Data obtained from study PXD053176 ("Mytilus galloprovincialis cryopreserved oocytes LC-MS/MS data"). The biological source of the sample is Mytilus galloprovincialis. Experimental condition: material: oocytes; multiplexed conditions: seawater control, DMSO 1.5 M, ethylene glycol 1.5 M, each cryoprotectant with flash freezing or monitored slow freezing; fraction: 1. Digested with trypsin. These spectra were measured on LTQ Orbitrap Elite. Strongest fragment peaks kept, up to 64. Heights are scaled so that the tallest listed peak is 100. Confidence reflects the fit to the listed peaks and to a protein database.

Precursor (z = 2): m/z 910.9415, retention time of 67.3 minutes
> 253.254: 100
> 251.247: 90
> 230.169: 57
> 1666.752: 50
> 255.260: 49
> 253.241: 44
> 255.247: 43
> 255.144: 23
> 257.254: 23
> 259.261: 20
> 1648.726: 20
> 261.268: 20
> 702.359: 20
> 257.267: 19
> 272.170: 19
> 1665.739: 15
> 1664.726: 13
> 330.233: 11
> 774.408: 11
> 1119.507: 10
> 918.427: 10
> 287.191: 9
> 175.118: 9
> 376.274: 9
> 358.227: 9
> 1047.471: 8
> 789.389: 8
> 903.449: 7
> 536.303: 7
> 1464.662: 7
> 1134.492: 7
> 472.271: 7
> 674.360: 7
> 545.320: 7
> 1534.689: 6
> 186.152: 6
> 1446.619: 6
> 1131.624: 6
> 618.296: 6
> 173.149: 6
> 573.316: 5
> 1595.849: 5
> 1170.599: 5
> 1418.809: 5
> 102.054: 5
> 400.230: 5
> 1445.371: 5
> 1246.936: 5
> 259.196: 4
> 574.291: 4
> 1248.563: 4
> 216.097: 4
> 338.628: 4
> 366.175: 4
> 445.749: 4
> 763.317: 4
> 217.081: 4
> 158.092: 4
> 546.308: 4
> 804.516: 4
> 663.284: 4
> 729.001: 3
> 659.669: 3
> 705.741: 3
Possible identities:
#1 (+229.16)-GANTESEESLSSQPR (confident, 99%)
Mods: a TMT 6/10/11-plex tag on the N-terminus | Elemental formula: C70[13C]4H122N21[15N]O31 | Monoisotopic mass: 1819.8751 Da | Intensity explained: 29% | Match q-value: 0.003 | Protein match: Vitellogenin (MGAL_10B083961, A0A8B6F3S5) | Observed mass: 1819.868 Da | Specificity: one end was not made by the enzyme | Order taken from the database: S9-L10
Assignments: 102.054 is immonium E, 158.092 is y1-17, 175.118 is y1, 230.169 is whole tag, 255.144 is y2-17, 259.196 is a1, 272.170 is y2, 287.191 is b1, 330.233 is a2, 358.227 is b2, 400.230 is y3, 472.271 is b3, 545.320 is a4, 573.316 is b4, 574.291 is y5, 674.360 is a5, 702.359 is b5, 774.408 is y7, 789.389 is b6, 903.449 is y8, 918.427 is b7, 1047.471 is b8, 1248.563 is y11, 1446.619 is y13-17, 1534.689 is y14